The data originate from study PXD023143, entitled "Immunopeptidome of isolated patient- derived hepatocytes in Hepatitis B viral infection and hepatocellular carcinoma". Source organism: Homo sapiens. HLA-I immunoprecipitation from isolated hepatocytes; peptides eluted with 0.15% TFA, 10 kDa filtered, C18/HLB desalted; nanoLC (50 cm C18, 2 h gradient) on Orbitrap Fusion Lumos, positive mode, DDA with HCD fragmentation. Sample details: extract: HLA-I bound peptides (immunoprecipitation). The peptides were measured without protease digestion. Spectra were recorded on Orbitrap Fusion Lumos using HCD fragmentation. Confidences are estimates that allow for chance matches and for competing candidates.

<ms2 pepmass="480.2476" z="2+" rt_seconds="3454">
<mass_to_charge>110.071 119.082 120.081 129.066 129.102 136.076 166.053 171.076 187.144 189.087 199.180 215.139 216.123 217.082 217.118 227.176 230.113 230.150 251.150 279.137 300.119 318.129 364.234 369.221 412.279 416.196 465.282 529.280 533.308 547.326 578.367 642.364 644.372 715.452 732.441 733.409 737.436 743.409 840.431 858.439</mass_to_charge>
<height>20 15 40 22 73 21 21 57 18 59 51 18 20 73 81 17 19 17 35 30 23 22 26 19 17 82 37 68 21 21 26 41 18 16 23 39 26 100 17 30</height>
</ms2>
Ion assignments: 166.053 y1 | 279.137 y2 | 416.196 y3 | 529.280 y4 | 642.364 y5 | 743.409 y6 | 858.439 y7 | 217.082 b2 | 318.129 b3 | 215.139 y2-CH4SO | 465.282 y4-CH4SO | 578.367 y5-CH4SO | 840.431 y7-H2O | 300.119 b3-H2O | 189.087 a2 | 199.180 LI-CO internal | 227.176 LI internal | 251.150 IH internal | 364.234 LIH internal | 110.071 immonium H
Possible sequences:
1. TDTLIHLM[+15.9949] - high
Elemental formula: C41H70N10O14S
Calculated mass: 958.4794 Da
Mass error: +1.3 ppm
Matched intensity: 58%
Bonds covered: 7 of 7
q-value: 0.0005
Order taken from the database: none